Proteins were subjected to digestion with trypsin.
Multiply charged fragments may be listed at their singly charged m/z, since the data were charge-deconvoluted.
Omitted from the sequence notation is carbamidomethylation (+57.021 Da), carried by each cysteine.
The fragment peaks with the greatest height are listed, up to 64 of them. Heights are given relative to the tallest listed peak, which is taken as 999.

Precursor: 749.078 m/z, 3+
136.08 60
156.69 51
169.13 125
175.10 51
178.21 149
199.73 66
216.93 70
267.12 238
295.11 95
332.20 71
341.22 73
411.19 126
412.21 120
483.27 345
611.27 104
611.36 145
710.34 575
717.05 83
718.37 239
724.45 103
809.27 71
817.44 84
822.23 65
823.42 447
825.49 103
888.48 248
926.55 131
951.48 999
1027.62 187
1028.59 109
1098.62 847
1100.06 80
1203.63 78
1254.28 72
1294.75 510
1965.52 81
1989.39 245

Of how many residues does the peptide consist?
The peptide has 21 residues.

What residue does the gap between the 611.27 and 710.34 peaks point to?
Difference 99.07, in line with valine (V) (residue mass 99.07).

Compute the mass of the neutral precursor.
Subtract 1.00728 from the m/z and multiply the result by 3: 2244.212 Da.

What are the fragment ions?
int. VLQ (341.22) | b4 (411.19) | y4 (483.27) | b6 (611.27) | y5 (611.36) | b7 (710.34) | y6 (724.45) | b8 (823.42) | y7 (825.49) | y8 (926.55) | b9 (951.48) | y10 (1098.62) | y12 (1294.75)

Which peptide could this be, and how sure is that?
PPTDAEVLQPVATTTIKPNPR
Assignment confidence: 0.99

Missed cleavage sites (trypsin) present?
The peptide contains none.

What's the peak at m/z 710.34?
Ion b7 is the peak at m/z 710.34: the first 7 residues (PPTDAEV), charge 1+.

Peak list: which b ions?
b4, b6, b7, b8 and b9.

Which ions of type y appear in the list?
y4, y5, y6, y7, y8, y10 and y12.